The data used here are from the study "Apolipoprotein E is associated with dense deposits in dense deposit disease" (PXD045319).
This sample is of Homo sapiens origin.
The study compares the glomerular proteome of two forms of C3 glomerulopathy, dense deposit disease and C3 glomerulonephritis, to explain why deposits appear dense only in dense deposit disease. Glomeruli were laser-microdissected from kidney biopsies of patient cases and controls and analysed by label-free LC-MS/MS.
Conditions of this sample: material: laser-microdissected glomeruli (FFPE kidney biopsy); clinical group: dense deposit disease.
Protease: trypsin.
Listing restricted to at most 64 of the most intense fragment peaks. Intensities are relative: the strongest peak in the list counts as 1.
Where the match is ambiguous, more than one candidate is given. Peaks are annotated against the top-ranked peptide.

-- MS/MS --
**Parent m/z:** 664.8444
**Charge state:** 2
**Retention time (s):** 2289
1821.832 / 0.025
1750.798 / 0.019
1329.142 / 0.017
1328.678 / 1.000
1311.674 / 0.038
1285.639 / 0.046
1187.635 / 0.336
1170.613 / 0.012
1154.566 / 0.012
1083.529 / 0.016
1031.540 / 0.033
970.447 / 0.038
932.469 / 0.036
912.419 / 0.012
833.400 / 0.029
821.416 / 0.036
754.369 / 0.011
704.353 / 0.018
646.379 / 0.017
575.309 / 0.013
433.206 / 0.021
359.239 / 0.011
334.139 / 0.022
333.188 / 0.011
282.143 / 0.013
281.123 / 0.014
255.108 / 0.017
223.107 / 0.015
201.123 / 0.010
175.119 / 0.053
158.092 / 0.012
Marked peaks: 175.119 (y(1)), 359.239 (y(3)), 575.309 (y(5)), 704.353 (y(6)), 833.400 (y(7)), 932.469 (y(8)), 1031.540 (y(9)), 1187.635 (y(10)), 754.369 (b(6)), 970.447 (b(8)), 1083.529 (b(9)), 1154.566 (b(10)), 158.092 (y(1)-17), 1170.613 (y(10)-17), 281.123 (b(2)-17), 1328.678 (precursor)
Proposed sequence: [Delta:H(2)C(2)]-DRVVEESELAR, probability 80%